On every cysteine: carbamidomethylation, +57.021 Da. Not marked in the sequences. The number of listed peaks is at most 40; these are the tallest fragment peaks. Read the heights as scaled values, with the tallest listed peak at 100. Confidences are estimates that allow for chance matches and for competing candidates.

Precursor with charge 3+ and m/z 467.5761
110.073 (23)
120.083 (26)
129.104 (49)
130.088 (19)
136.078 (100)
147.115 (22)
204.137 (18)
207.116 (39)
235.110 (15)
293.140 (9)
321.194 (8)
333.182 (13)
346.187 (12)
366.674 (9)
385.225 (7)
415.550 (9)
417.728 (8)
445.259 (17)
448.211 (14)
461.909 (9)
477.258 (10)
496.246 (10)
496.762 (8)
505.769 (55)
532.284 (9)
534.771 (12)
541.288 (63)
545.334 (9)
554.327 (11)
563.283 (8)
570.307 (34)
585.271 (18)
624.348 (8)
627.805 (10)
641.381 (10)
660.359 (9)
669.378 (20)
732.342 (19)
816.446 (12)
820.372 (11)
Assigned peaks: 147.12 y1 +K | 333.18 y3 +GE | 448.21 y4 +D | 585.27 y5 +H | 293.14 y5²⁺ | 732.34 y6 +F | 366.67 y6²⁺ | 385.23 b3 +LRD | 570.31 b5 +QG | 669.38 b6 +V | 816.45 b7 +F | 477.26 b8²⁺ +H | 534.77 b9²⁺ +D | 563.28 b10²⁺ +G | 627.81 b11²⁺ +E | 129.10 y1-H2O | 130.09 y1-NH3 | 641.38 a6 | 110.07 immonium H | 120.08 immonium F
Candidate: LRDQGVFHDGEK
Reliability: 0.99
Mods: none
Chemical formula: C60H93N19O20
Monoisotopic mass: 1399.6844 Da
Mass error: +15.7 ppm
Cleavages seen: 8 of 11

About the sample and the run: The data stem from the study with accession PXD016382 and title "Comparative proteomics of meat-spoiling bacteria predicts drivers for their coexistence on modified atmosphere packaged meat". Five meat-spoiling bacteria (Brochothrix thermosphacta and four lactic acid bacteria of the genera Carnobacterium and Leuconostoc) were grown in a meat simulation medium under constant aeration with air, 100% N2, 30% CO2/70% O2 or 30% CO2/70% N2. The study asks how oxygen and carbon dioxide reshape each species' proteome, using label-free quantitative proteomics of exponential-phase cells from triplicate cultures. Sample conditions: material: bacterial cells; medium: meat simulation medium; time: exponential growth phase. Digestion: trypsin. Spectra were recorded on Q Exactive HF-X using HCD fragmentation.